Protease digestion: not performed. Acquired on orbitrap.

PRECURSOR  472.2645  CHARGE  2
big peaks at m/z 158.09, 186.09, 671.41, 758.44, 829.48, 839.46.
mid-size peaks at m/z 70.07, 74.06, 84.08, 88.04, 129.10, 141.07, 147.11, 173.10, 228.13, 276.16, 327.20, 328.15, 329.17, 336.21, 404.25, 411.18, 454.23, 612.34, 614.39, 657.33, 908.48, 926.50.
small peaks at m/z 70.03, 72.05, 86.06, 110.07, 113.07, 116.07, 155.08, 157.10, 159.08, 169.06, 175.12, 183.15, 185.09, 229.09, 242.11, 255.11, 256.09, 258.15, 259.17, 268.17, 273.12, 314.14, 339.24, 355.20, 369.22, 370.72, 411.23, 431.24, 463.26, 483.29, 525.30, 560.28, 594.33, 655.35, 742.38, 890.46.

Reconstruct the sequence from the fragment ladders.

With a charge of 2+, the precursor at m/z 472.2645 amounts to 942.514 Da as a neutral molecule.

Reading from the C-terminal end, the y series starts at water plus a proton (19.018):
y1 147.11: +128.09 = K
y2 276.16: +129.05 = E
y3 404.25: +128.09 = K
y5 614.39: +210.14 = maybe L/I + P; order not shown
y6 671.41: +57.02 = G
y7 758.44: +87.03 = S
y8 829.48: +71.04 = A
Delta (MH+ - last y): 114.04 = N

Start at 1.007 (a proton) and follow the b series from the N-terminus:
b2 186.09: +185.08 = maybe A + N, or G + Q; order not shown
b3 273.12: +87.03 = S

Together the steps give NASG{210.14}KEK, with each open stretch written as its mass.

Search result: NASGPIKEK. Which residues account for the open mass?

PI accounts for the 210.14 gap (calc. 210.137).
Its calculated mass is 942.513 Da, and the precursor gives 942.514.

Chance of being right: 99%
Fragment ions: imm P 70.07, imm K-NH3 84.08, y1-H2O+ 129.10, AS-H2O internal 141.07, y1+ 147.11, GP internal 155.08, a2+ 158.09, AS internal 159.08, b2-NH3+ 169.06, b2+ 186.09, SGP internal 242.11, b3-H2O+ 255.11, b3-NH3+ 256.09, y2-H2O+ 258.15, GPI internal 268.17, b3+ 273.12, y2+ 276.16, y6-H2O++ 327.20, y6++ 336.21, PIK internal 339.24, SGPI internal 355.20, y7-H2O++ 370.72, y3+ 404.25, p-H2O++ 463.26, y5+ 614.39, y6+ 671.41, y7+ 758.44, y8+ 829.48